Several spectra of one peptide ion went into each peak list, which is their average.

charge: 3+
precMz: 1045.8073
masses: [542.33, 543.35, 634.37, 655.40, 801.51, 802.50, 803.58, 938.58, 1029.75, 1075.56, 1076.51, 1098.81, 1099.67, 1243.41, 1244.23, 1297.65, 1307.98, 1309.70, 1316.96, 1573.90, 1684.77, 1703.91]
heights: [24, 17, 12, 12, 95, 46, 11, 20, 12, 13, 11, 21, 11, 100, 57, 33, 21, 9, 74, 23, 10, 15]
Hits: {"QMLMFSSDQDLHEYITEEHPEWELK": 0.90}
Theoretical neutral mass: 3134.4001 Da | Matched intensity: 70% | Stretches of unproven order: Q1-M4, S6-D8, Q9-E13, Y14-I15, T16-E18, P20-K25
Fragment ions:
1243.41 → y20++
801.51 → y6
1316.96 → y21++
802.50 → y6 isotope
1297.65 → y10
1573.90 → y12
1307.98 → y21-H2O++ or y21-NH3++
1098.81 → y17++
938.58 → y7
634.37 → b5-NH3
1684.77 → y13-H2O

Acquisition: The biological material was derived from Zea mays. How were the ions fragmented? By HCD. Fragment m/z values are accurate only to about 0.5.